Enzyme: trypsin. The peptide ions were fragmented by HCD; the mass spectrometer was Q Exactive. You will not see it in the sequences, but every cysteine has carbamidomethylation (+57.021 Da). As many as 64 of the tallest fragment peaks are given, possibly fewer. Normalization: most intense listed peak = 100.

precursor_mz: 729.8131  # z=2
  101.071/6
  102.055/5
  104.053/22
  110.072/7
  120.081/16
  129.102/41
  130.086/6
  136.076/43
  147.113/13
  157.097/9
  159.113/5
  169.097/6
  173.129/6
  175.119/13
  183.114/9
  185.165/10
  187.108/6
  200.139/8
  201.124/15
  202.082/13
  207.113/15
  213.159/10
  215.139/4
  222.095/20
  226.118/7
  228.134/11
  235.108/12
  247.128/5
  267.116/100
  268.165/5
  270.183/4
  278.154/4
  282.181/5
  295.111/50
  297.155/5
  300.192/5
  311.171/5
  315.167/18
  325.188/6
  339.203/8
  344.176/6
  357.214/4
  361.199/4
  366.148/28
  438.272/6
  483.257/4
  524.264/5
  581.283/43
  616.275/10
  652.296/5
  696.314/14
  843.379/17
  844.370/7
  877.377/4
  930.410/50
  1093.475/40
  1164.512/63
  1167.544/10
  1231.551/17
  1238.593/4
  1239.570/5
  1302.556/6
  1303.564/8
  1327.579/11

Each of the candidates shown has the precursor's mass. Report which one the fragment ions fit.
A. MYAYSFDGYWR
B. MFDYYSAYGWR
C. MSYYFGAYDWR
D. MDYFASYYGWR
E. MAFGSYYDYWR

Candidate A.

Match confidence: very high
Matched peaks: 104.053 -> M immonium; 120.081 -> F immonium; 136.076 -> Y immonium; 175.119 -> y1; 207.113 -> int. YA-CO; 235.108 -> int. YA; 267.116 -> a2; 295.111 -> b2; 344.176 -> y2-NH3; 361.199 -> y2; 366.148 -> b3; 524.264 -> y3; 581.283 -> y4; 696.314 -> y5; 843.379 -> y6; 930.410 -> y7; 1093.475 -> y8; 1164.512 -> y9; 1327.579 -> y10